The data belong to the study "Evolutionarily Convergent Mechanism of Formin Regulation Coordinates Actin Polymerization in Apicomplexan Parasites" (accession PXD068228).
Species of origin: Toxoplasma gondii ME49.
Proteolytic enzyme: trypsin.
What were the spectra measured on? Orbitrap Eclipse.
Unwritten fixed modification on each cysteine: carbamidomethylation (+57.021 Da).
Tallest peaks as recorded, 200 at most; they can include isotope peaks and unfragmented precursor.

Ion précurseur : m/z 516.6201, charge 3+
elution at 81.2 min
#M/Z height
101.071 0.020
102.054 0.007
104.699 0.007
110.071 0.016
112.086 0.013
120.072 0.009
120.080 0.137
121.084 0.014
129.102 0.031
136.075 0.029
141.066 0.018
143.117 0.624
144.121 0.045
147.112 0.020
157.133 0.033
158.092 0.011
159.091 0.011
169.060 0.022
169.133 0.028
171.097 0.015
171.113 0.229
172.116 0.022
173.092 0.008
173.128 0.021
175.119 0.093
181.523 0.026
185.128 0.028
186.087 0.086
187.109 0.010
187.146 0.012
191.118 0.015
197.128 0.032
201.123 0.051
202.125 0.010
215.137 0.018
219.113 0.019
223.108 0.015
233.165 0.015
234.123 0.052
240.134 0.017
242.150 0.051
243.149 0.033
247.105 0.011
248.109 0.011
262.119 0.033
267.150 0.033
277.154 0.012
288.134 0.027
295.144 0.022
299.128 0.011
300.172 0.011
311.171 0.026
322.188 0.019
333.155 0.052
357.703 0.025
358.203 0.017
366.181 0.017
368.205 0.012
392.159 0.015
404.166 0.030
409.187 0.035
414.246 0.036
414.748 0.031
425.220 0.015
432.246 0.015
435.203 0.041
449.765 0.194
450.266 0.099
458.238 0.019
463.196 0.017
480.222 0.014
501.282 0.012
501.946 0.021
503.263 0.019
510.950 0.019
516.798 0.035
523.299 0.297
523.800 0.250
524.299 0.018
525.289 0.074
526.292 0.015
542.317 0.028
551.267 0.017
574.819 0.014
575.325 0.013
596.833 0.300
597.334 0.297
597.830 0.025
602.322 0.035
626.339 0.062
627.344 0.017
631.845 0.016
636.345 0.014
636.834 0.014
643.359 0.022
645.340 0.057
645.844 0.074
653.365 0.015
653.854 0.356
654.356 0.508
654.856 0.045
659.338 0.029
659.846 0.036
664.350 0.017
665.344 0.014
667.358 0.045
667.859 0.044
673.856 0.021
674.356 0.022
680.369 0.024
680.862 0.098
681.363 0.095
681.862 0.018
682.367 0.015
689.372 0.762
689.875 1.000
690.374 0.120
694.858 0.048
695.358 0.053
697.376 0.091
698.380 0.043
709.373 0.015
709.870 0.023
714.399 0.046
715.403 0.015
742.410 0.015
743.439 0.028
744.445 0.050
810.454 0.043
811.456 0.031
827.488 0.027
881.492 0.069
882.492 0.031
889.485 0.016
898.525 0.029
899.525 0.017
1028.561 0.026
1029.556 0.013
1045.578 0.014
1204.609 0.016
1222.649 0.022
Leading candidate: GLANFFALATPNRR, probability 99%
PTMs: none | Elemental formula: C70H110N22O18 | Monoisotopic mass: 1546.8368 Da | Intensity explained: 83% | Backbone bonds with an ion: 10 of 13 | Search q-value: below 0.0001 | Taxon: Toxoplasma gondii | Measured neutral mass: 1546.838 Da
Labelled peaks: 112.09 -> R-NH3 immonium; 120.08 -> F immonium; 121.08 -> F immonium M+1; 143.12 -> a2; 144.12 -> a2 M+1; 157.13 -> LA-CO internal; 158.09 -> y1-NH3; 171.11 -> b2; 172.12 -> b2 M+1; 173.09 -> AT internal; 175.12 -> y1; 185.13 -> LA internal; 186.09 -> AN internal; 191.12 -> FA-CO internal; 219.11 -> FA internal; 234.12 -> NF-CO internal; 242.15 -> b3; 262.12 -> NF internal; 267.15 -> FF-CO internal; 295.14 -> FF internal; 322.19 -> y5 2+; 333.16 -> ANF internal; 357.70 -> y6 2+; 358.20 -> y6 2+ M+1; 366.18 -> FFA internal; 368.21 -> PNR internal; 409.19 -> NFF internal; 414.25 -> y7 2+; 414.75 -> y7 2+ M+1; 449.77 -> y8 2+; 450.27 -> y8 2+ M+1; 480.22 -> ANFF internal; 503.26 -> b5; 523.30 -> y9 2+; 523.80 -> y9 2+ M+1; 524.30 -> y9 2+ M+2; 525.29 -> y4-NH3; 526.29 -> y4-NH3 M+1; 542.32 -> y4; 596.83 -> y10 2+; 597.33 -> y10 2+ M+1; 597.83 -> y10 2+ M+2; 626.34 -> y5-NH3; 627.34 -> y5-NH3 M+1; 643.36 -> y5; 645.34 -> y11-NH3 2+; 645.84 -> y11-NH3 2+ M+1; 653.85 -> y11 2+; 654.36 -> y11 2+ M+1; 654.86 -> y11 2+ M+2; 680.37 -> y12-H2O 2+; 680.86 -> y12-NH3 2+; 681.36 -> y12-NH3 2+ M+1; 681.86 -> y12-NH3 2+ M+2; 682.37 -> y12-NH3 2+ M+3; 689.37 -> y12 2+; 689.88 -> y12 2+ M+1; 690.37 -> y12 2+ M+2; 697.38 -> y6-NH3; 698.38 -> y6-NH3 M+1; 714.40 -> y6; 715.40 -> y6 M+1; 810.45 -> y7-NH3; 811.46 -> y7-NH3 M+1; 827.49 -> y7; 881.49 -> y8-NH3; 882.49 -> y8-NH3 M+1; 898.53 -> y8; 899.53 -> y8 M+1; 1028.56 -> y9-NH3; 1029.56 -> y9-NH3 M+1